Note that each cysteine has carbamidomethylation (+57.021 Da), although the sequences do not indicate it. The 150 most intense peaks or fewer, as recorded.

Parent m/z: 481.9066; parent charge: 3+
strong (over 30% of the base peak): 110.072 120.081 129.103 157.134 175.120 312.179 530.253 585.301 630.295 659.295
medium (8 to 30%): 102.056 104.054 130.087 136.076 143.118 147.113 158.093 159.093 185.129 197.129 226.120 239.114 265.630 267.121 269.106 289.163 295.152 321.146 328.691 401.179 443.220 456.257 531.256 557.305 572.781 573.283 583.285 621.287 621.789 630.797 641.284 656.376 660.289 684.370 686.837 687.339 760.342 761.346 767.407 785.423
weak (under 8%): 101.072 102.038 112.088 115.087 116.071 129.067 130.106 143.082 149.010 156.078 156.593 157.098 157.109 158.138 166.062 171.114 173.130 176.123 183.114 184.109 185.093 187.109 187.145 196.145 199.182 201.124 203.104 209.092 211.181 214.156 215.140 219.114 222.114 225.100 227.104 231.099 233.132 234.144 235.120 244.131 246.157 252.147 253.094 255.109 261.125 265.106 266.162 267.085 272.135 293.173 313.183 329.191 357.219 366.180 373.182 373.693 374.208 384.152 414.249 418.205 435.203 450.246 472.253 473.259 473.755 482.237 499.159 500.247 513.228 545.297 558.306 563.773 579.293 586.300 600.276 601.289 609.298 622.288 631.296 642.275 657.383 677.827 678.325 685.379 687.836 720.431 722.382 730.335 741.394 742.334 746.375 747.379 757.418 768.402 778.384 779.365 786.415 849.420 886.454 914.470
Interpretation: AIDREVTESMHR
Confidence in the match: 99%
Modifications: none | Elemental formula: C58H98N20O21S | Theoretical neutral mass: 1442.6936 Da | Mass error: +3.0 ppm | Share of listed intensity explained: 60% | Protein match: Carbon monoxide dehydrogenase (acsA, Q1PYY8) | Stretches of unproven order: none
Marked peaks:
102.056: imm E
104.054: imm M
110.072: imm H
112.088: imm R-NH3
156.593: y2++
157.109: y1-H2O
157.134: a2
158.093: y1-NH3
158.138: a2 M+1
173.130: int VT-CO
175.120: y1
176.123: y1 M+1
183.114: int VT-H2O
185.129: b2
201.124: int VT
203.104: int TE-CO
222.114: y3++
231.099: int TE
265.630: y4++
269.106: int MH
272.135: int DR
295.152: y2-NH3
312.179: y2
313.183: y2 M+1
321.146: y5-H2O++
401.179: int DRE
443.220: y3
456.257: b4
500.247: int DREV
513.228: y4-NH3
530.253: y4
531.256: y4 M+1
557.305: a5
558.306: a5 M+1
563.773: y9-H2O++
572.781: y9++
573.283: y9++ M+1
585.301: b5
586.300: b5 M+1
621.287: y10-H2O++
621.789: y10-H2O++ M+1
622.288: y10-H2O++ M+2
630.295: y10++
630.797: y10++ M+1
631.296: y10++ M+2
641.284: y5-H2O
642.275: y5-NH3
656.376: a6
657.383: a6 M+1
659.295: y5
677.827: y11-H2O++
678.325: y11-H2O++ M+1
684.370: b6
685.379: b6 M+1
686.837: y11++
687.339: y11++ M+1
687.836: y11++ M+2
742.334: y6-H2O
757.418: a7
760.342: y6
761.346: y6 M+1
767.407: b7-H2O
785.423: b7

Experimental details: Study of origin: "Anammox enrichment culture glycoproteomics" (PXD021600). Species listed for the study: Candidatus Kuenenia stuttgartensis and Candidatus Brocadia sapporoensis. The study characterises the surface-layer protein glycosylation of anammox bacteria, mainly Ca. Kuenenia stuttgartiensis, using a new untargeted glycoproteomics approach that bins glycan masses from high-resolution shotgun proteomics data. Enrichment culture biomass and a gel-isolated putative surface-layer protein of Ca. Brocadia sapporoensis were analysed. Sample conditions: material: enrichment culture biomass. The digesting enzyme was trypsin. MS2 spectra: HCD, acquired on Q Exactive.